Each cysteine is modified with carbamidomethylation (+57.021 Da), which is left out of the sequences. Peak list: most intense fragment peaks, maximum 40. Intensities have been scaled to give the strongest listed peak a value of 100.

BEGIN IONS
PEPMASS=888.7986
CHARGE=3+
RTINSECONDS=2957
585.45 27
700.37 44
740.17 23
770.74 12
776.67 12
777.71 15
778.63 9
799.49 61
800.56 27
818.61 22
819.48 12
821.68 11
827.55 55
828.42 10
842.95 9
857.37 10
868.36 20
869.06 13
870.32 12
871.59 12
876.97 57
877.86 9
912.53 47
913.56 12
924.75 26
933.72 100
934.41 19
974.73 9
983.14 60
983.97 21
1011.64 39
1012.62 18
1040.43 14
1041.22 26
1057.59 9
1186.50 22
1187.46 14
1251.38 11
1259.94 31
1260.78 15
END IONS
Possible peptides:
1. DYIDHVSQVEPVDGVVLVDPELVK [90%]
Modified residues: none; Formula: C120H190N28O40; Monoisotopic mass: 2663.3694 Da; Mass error: +1.7 ppm; Bonds covered: 8 of 23
Identified fragments:
* 585.45 = y5
* 700.37 = y6
* 799.49 = y7
* 912.53 = y8
* 1011.64 = y9
* 740.17 = y14^2
* 1057.59 = b9
* 1186.50 = b10
* 827.55 = b15^2
* 876.97 = b16^2
* 933.72 = b17^2
* 983.14 = b18^2
* 1259.94 = b23^2
* 818.61 = b15-H2O^2
* 1040.43 = b9-NH3 or b19^2
* 800.56 = y7+i
* 913.56 = y8+i
* 1012.62 = y9+i
* 1187.46 = b10+i

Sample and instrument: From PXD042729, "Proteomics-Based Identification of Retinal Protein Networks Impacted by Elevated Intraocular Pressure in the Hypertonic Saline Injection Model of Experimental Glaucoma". Sample organism: Rattus norvegicus. Enzyme used for proteolysis: trypsin. Recorded on LTQ Orbitrap Velos. Expect fragment mass errors of up to 0.5 m/z.